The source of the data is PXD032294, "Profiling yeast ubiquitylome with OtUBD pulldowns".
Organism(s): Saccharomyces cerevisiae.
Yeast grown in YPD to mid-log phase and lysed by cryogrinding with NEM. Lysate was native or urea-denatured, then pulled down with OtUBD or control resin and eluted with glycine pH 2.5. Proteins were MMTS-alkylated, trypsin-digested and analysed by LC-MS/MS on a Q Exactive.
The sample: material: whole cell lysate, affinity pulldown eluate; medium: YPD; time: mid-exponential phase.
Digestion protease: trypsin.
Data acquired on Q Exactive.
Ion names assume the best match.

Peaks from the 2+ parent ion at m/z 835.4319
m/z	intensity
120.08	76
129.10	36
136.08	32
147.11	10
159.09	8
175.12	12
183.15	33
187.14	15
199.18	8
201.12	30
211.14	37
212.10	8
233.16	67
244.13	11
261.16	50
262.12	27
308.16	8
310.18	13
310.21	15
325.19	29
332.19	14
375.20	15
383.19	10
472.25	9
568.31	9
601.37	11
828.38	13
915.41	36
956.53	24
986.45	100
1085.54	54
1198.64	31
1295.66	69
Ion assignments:
986.45: y8
120.08: immonium F
1295.66: y11
233.16: a2
1085.54: y9
261.16: b2
211.14: int(PL)
129.10: y1-H2O
915.41: y7
183.15: int(PL-CO)
136.08: immonium Y
325.19: int(NPL)
262.12: int(FN)
375.20: b3
310.21: int(PLV)
828.38: y6
310.18: y2
147.11: y1
568.31: b5-NH3
472.25: b4
212.10: int(NP)
Plausible peptides:
1. LFNPLVASQNFEYK (prob. 99%)
Modified residues: none
Monoisotopic mass: 1668.8512 Da
Mass error: -1.1 ppm
Share of listed intensity explained: 80%
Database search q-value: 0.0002
From protein: Chitin synthase 2 (CHS2, P14180)
Position in protein: 482-495